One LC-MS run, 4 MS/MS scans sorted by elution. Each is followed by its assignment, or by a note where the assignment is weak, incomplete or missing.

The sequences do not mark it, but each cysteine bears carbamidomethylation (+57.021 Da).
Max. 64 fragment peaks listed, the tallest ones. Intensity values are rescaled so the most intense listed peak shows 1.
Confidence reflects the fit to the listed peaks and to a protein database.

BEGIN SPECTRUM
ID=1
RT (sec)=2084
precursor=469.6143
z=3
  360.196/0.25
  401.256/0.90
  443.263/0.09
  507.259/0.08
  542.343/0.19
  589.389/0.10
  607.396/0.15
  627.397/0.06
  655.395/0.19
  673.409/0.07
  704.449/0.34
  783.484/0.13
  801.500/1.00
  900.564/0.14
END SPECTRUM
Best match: M(ox)LVFVPPHPLIK
Conf.: 90%
Fragment annotation: b3 (360.20), y7 2+ (401.26), b4-CH4SO (443.26), b4 (507.26), y5 (607.40), int. PPHPLI (655.40), y6 (704.45), y7 (801.50), y8 (900.56)

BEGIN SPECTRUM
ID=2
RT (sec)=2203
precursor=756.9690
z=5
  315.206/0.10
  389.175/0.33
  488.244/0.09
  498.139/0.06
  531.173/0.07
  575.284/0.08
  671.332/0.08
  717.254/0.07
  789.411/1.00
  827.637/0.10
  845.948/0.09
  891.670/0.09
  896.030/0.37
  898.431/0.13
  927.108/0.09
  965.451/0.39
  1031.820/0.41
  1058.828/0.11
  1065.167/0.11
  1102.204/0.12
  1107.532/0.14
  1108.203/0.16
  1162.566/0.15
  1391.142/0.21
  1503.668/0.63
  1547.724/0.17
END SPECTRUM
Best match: unknown

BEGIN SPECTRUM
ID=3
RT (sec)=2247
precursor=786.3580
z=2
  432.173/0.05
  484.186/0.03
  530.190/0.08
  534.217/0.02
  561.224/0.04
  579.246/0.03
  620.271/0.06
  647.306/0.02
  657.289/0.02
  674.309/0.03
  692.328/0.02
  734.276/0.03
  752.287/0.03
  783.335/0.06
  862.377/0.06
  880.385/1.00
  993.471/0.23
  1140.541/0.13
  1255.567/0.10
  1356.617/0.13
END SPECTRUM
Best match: not identified

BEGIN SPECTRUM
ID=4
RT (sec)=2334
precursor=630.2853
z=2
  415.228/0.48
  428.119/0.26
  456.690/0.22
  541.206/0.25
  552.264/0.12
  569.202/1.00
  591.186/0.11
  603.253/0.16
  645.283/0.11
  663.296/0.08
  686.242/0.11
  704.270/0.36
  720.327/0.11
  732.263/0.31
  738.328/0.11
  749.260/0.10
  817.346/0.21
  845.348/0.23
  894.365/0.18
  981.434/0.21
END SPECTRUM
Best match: none found

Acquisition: The specimen is from Arabidopsis thaliana. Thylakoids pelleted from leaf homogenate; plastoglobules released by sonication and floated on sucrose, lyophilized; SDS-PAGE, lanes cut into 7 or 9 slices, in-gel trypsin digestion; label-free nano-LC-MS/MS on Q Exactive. Experimental condition: strain: Col-0; time: 2.5 weeks growth; medium: soil, 16 hour photoperiod. Proteolysis was carried out with trypsin. Acquisition instrument: Q Exactive.